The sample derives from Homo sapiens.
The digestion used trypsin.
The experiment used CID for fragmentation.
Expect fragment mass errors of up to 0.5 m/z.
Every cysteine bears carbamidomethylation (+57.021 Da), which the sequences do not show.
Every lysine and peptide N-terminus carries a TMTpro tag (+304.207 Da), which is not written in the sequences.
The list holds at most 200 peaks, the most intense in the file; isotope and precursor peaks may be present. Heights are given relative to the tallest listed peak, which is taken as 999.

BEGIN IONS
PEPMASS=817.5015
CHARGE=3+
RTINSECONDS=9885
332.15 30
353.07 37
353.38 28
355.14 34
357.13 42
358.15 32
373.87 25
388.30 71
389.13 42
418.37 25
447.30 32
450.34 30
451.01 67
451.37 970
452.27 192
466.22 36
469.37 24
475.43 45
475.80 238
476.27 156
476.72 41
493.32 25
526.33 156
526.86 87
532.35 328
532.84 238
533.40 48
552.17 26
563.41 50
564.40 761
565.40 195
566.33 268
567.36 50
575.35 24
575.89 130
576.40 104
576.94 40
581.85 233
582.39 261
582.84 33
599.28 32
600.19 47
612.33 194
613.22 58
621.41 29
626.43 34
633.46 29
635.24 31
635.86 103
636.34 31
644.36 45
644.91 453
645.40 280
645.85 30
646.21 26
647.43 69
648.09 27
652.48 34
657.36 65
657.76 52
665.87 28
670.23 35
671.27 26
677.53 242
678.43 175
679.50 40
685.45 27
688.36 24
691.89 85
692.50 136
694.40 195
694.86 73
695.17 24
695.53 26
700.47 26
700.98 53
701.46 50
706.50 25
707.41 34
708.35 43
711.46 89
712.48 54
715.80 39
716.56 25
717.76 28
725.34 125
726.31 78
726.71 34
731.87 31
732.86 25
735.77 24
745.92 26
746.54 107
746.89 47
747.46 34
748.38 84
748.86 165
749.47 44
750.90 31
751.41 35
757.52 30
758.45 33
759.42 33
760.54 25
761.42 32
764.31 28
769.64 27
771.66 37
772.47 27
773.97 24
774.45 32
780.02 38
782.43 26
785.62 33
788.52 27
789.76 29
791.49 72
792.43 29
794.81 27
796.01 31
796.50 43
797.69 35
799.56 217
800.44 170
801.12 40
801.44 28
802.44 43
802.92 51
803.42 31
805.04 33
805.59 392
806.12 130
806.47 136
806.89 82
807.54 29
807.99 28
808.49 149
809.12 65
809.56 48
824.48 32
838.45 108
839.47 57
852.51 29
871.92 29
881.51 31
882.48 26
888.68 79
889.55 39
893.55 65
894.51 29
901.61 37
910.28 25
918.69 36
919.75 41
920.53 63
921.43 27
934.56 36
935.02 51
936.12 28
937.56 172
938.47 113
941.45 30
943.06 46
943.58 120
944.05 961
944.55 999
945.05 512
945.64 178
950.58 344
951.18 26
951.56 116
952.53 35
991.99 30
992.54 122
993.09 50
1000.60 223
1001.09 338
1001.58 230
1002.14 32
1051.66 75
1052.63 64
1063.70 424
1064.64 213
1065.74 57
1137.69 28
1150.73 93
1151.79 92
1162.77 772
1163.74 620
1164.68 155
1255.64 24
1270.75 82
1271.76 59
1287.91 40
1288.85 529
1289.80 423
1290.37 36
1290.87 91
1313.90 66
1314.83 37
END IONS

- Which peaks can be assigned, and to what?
  * 944.55 = b15(2+)
* 451.37 = y1
* 1162.77 = b8
* 564.40 = y2
* 1163.74 = b8 isotope
* 1288.85 = y9
* 644.91 = y9(2+)
* 1063.70 = b7
* 1289.80 = y9 isotope
* 805.59 = y4
* 950.58 = b6
* 1001.09 = b16(2+)
* 532.35 = b7(2+)
* 677.53 = y3
* 581.85 = b8(2+)
* 1064.64 = b7 isotope
* 694.40 = y10(2+)
* 565.40 = y2 isotope
* 452.27 = y1 isotope
* 746.54 = b4
* 647.43 = b3
* 918.69 = y5

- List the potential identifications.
  TLQVFGIVPDGTLQLLK - confident, 99%

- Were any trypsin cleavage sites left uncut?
  It has none.

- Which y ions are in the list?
  y1, y2, y3, y4, y5, y9 and y10.